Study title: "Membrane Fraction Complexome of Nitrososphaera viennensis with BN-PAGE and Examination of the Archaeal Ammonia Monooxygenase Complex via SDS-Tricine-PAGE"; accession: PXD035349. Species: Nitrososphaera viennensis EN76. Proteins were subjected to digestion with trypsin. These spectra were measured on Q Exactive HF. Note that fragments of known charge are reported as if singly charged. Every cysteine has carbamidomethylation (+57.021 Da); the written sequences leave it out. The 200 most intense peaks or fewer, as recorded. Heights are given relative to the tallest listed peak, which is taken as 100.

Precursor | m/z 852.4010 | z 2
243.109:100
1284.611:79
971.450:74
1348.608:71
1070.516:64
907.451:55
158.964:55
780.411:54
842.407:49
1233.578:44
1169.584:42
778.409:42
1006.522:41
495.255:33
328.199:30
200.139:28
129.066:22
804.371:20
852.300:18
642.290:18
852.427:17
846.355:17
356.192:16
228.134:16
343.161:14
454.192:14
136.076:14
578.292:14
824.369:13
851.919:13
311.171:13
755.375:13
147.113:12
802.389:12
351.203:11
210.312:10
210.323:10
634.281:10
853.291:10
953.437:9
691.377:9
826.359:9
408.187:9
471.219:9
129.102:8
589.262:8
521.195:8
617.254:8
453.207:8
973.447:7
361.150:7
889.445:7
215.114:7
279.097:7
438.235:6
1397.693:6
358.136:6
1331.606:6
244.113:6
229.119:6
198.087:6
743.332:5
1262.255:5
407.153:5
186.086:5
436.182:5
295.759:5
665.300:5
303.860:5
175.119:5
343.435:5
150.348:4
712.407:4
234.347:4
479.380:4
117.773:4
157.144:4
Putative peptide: GANIDYVESLM[Oxidation]GSGFK [secure, 99%]
Elemental formula: C74H114N18O26S; Mass error: +0.1 ppm; Explained intensity: 72%; Bond coverage: 13 of 15; Source protein: Fe-S cluster assembly protein sufA (sufA, A0A060HQK9); Organism: Nitrososphaera viennensis; Measured neutral mass: 1702.787 Da; Order taken from the database: G1-A2, G14-F15
Explained peaks:
m/z 129.066: b2
m/z 129.102: y1-H2O
m/z 136.076: imm(Y)
m/z 147.113: y1
m/z 186.086: int. AN
m/z 200.139: int. NI-CO
m/z 215.114: a3
m/z 228.134: int. NI
m/z 229.119: int. ID
m/z 243.109: b3
m/z 244.113: b3 13C
m/z 279.097: int. DY
m/z 328.199: a4
m/z 343.161: int. NID
m/z 351.203: y3
m/z 356.192: b4
m/z 438.235: y4
m/z 453.207: b5-H2O
m/z 454.192: b5-NH3
m/z 471.219: b5
m/z 495.255: y5
m/z 578.292: y6-CH4SO
m/z 617.254: b6-NH3
m/z 634.281: b6
m/z 642.290: y6
m/z 691.377: y7-CH4SO
m/z 755.375: y7
m/z 778.409: y8-CH4SO
m/z 842.407: y8
m/z 907.451: y9-CH4SO
m/z 953.437: y9-H2O
m/z 971.450: y9
m/z 1006.522: y10-CH4SO
m/z 1070.516: y10
m/z 1169.584: y11-CH4SO
m/z 1233.578: y11
m/z 1284.611: y12-CH4SO
m/z 1348.608: y12
m/z 1397.693: y13-CH4SO